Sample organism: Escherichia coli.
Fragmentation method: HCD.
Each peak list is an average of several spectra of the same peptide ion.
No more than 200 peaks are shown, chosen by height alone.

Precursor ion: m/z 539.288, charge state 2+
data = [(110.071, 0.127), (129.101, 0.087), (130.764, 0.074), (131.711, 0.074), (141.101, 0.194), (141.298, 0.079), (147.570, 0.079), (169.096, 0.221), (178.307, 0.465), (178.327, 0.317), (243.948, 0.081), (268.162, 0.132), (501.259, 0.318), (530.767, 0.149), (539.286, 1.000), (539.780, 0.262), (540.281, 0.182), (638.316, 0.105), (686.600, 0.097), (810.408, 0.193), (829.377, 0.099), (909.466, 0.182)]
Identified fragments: y4+ (501.259), y5+ (638.316), y8+ (909.466), b2+ (169.096), b3+ (268.162), y1-H2O+ (129.101), a2+ (141.101), precursor-NH3++ (530.767), precursor++ (539.286), immonium H (110.071), precursor++ isotope (539.780), precursor++ 2nd isotope (540.281)
Top hit: PAVTAHPEQK 90%
Modified residues: none
Chemical formula: C47H76N14O15
Share of listed intensity explained: 66%
Organism: Escherichia coli
Residues the ladder does not order: P1-A2, T4-A5, P7-K10